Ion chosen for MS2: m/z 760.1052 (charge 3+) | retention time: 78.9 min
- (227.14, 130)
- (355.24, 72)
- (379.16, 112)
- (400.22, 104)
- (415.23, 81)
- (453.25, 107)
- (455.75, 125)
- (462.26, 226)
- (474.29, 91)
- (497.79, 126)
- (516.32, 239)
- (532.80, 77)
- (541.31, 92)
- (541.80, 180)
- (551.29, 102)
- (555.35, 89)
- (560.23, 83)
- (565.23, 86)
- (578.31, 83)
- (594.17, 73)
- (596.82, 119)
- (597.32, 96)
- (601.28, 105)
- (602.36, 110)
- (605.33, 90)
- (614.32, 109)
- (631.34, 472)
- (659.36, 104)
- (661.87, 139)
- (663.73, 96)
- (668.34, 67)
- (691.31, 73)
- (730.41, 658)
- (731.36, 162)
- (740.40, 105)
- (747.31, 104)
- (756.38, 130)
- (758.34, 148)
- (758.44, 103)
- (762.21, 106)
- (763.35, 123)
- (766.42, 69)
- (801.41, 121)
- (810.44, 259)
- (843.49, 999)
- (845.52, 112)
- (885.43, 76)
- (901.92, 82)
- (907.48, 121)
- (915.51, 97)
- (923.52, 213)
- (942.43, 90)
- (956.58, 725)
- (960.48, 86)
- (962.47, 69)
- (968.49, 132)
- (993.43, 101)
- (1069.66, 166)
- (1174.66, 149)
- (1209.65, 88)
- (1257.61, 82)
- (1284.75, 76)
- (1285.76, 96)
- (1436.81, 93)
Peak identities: 843.49 y7 | 956.58 y8 | 730.41 y6 | 631.34 y5 | 810.44 b8 | 516.32 y4 | 923.52 b9 | 1069.66 y9 | 614.32 b6 | 400.22 int(IASQ) | 1285.76 y11+i | 1209.65 b12 | 1284.75 y11 | 355.24 b3
Putative peptide: QLIN(deam)SGPVIASQLLLVDEVIR (probable); Q(deam)LINSGPVIASQLLLVDEVIR (outside chance)
Too few site-determining ions to place the modification firmly.
PTMs: deamidation on N4; Chemical formula: C102H176N26O32; Calculated monoisotopic mass: 2277.2944 Da; Share of listed intensity explained: 45%; Bonds covered: 11 of 20

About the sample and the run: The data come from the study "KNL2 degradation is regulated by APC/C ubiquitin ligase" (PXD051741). Taxonomy: Arabidopsis thaliana. The protease used was trypsin. Instrument for these spectra: maXis.